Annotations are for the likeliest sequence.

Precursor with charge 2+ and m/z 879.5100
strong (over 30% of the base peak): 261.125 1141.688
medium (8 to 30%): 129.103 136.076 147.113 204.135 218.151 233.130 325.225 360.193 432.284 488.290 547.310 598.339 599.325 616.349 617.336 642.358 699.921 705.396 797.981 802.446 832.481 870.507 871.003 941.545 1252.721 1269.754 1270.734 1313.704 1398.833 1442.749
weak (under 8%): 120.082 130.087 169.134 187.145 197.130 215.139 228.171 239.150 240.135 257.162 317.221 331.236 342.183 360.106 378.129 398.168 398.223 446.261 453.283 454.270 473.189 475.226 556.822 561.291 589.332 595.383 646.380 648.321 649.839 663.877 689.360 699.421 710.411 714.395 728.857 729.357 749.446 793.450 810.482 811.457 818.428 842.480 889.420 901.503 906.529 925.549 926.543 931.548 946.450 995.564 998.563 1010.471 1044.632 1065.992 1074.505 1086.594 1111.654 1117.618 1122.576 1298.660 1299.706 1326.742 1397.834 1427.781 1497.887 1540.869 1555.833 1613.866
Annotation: 1141.688: y11, 261.125: b2, 599.325: b5-18, 129.103: y1-18, 1270.734: y12, 617.336: b5, 488.290: b4, 360.193: b3, 871.003: p-17^2, 218.151: y2, 233.130: a2, 699.921: y13^2, 832.481: y8, 870.507: p-18^2, 432.284: y4, 325.225: int PVK, 1398.833: y13, 797.981: y15^2, 1252.721: y12-18, 147.113: y1, 136.076: imm(Y), 547.310: y5, 705.396: b13-18^2, 646.380: y6, 714.395: b6, 926.543: b8, 931.548: y9, 187.145: int TI-28, 1497.887: y14, 454.270: int PVKQ[Deamidated], 663.877: b12^2, 197.130: int PV, 169.134: int PV-28, 130.087: y1-17, 1540.869: b14, 1326.742: b12, 331.236: y3, 1427.781: b13, 595.383: int PLVSVV, 228.171: int VK, 749.446: y14^2, 342.183: b3-18, 215.139: int TI, 1044.632: y10, 995.564: b9-18, 556.822: b10^2
Shortlist:
1) YPVKQ[Deamidated]PLVSVVDTIAK [secure]
Mods: deamidation on Q5 | Precursor error: +4.5 ppm | Matched intensity: 67% | Protein match: V-type proton ATPase subunit C 2 (ATP6V1C2, Q8NEY4) | Location: 111-126 | Species: Homo sapiens | Neutral mass: 1757.005 Da

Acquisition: This sample is of Homo sapiens origin. Digest: trypsin. Which fragmentation method? HCD.